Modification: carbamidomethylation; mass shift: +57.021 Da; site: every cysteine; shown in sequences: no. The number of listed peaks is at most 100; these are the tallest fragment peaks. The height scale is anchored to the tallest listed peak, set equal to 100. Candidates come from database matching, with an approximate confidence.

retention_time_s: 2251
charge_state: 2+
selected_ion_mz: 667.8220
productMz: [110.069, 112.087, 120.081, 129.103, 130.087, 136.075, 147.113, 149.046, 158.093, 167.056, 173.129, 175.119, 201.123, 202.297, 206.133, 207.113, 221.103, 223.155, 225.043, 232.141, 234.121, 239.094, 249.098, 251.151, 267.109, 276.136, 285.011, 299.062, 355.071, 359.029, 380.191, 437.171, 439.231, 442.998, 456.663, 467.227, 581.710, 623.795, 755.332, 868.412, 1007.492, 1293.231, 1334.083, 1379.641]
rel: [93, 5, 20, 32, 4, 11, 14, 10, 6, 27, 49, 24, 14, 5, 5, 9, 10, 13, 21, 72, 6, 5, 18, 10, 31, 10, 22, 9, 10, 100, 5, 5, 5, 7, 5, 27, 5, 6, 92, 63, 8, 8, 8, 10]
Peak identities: y1 +R (175.119); y2 +G (232.141); y7 (755.332); y8 +L (868.412); b2 +SL (201.123); b4 +EH (467.227); y1-NH3 (158.093); a2 (173.129); a4 (439.231); int. HL-CO (223.155); int. EH-H2O (249.098); int. HL (251.151); int. EH (267.109); int. LEH (380.191); Imm-H (110.069); Imm-R-NH3 (112.087); Imm-F (120.081)
Hits: {"SLEHLSFSSDGR": "high"}
Formula: C56H87N17O21
Precursor mass error: +2.4 ppm
Explained intensity: 60%
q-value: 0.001
Source protein: Uncharacterized protein (FUT82_15435, A0A0B7GUU1)
Residues the ladder does not order: S1-L2, E3-H4, S6-D10

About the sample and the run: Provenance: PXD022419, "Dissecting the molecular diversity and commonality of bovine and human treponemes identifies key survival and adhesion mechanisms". The sample: material: cell pellet. Proteins were subjected to digestion with trypsin. Acquisition was done on Q Exactive.